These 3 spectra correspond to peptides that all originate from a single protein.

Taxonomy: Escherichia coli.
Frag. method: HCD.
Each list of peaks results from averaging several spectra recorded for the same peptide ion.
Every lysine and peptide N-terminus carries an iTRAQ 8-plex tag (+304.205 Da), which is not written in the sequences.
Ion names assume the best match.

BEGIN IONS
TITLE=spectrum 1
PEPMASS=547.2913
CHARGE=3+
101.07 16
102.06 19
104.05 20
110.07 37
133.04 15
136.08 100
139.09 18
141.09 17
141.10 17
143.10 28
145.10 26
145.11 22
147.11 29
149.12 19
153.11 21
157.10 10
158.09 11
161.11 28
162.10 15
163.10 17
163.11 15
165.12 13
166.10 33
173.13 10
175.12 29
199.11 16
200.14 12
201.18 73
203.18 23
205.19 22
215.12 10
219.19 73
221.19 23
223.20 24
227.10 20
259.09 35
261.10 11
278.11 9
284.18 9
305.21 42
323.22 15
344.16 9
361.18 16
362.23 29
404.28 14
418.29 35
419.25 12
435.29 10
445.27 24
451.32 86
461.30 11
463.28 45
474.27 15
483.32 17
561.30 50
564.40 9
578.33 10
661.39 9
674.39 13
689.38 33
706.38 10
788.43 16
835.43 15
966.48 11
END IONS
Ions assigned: 175.12 [y1+]; 361.18 [y3+]; 474.27 [y4+]; 561.30 [y5+]; 674.39 [y6+]; 788.43 [y7+]; 362.23 [b1+]; 463.28 [b2+]; 689.38 [b4+]; 966.48 [b6+]; 158.09 [y1-NH3+]; 344.16 [y3-NH3+]; 445.27 [b2-H2O+]; 435.29 [a2+]; 661.39 [a4+]; 102.06 [imm E]; 136.08 [imm Y]; 305.21 [tag ion]
Likeliest peptide: GTPEYNISLGER
Match confidence: 0.99

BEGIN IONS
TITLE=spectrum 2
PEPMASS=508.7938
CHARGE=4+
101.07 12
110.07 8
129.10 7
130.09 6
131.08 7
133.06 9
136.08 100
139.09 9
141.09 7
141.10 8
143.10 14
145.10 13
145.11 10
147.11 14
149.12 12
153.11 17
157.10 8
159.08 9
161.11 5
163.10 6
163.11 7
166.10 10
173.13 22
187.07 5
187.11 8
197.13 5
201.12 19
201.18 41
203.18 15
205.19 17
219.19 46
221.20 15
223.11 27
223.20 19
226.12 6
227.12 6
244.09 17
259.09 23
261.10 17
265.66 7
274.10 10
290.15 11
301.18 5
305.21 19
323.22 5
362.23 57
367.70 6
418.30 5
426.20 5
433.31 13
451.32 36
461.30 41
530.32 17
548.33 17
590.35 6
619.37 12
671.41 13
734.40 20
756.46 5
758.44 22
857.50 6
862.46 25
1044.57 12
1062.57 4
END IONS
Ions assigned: 451.32 [y1+]; 671.41 [y3+]; 758.44 [y4+]; 857.50 [y5+]; 362.23 [b1+]; 461.30 [b2+]; 548.33 [b3+]; 619.37 [b4+]; 734.40 [b5+]; 862.46 [b6+]; 1062.57 [b8+]; 530.32 [b3-H2O+]; 1044.57 [b8-H2O+]; 433.31 [a2+]; 131.08 [int SA-CO]; 159.08 [int SA]; 173.13 [int IS-CO]; 187.07 [int AD]; 187.11 [int VS]; 201.12 [int IS]; 244.09 [int DQ]; 274.10 [int SAD]; 101.07 [imm Q]; 136.08 [imm Y]; 305.21 [tag ion]
Likeliest peptide: GVSADQISIVSYGK
Match confidence: 0.99

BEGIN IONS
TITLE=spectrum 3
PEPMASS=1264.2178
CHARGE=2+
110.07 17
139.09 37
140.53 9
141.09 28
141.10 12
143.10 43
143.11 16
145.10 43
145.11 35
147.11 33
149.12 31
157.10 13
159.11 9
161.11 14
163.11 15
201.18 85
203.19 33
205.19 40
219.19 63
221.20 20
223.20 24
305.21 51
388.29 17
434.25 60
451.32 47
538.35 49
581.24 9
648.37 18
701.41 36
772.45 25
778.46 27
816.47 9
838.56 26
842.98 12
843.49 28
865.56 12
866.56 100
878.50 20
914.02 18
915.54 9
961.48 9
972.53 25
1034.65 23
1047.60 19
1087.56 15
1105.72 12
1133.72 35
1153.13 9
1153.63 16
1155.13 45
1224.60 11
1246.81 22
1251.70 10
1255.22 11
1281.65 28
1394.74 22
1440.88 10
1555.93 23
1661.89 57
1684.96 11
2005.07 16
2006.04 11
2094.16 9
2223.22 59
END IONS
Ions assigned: 451.32 [y1+]; 538.35 [y2+]; 701.41 [y3+]; 772.45 [y4+]; 843.49 [y5+]; 972.53 [y6+]; 1087.56 [y7+]; 1224.60 [y8+]; 1281.65 [y9+]; 1394.74 [y10+]; 1661.89 [y13+]; 2094.16 [y14+]; 1047.60 [y14++]; 434.25 [b1+]; 866.56 [b2+]; 1034.65 [b4+]; 1133.72 [b5+]; 1246.81 [b6+]; 1440.88 [b8+]; 1555.93 [b9+]; 778.46 [b9++]; 1684.96 [b10+]; 842.98 [b10++]; 878.50 [b11++]; 914.02 [b12++]; 838.56 [a2+]; 1105.72 [a5+]; 1255.22 [precursor-H2O++]; 110.07 [imm H]; 305.21 [tag ion]
Likeliest peptide: EKPAVLGHDEAAYSK
Match confidence: 0.99

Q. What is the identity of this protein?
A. Peptidoglycan-associated lipoprotein (pal, P0A912).

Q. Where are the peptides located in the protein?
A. GTPEYNISLGER (113-124), GVSADQISIVSYGK (137-150), EKPAVLGHDEAAYSK (151-165).

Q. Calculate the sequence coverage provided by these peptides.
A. 41 of 173 amino acid residues (24%).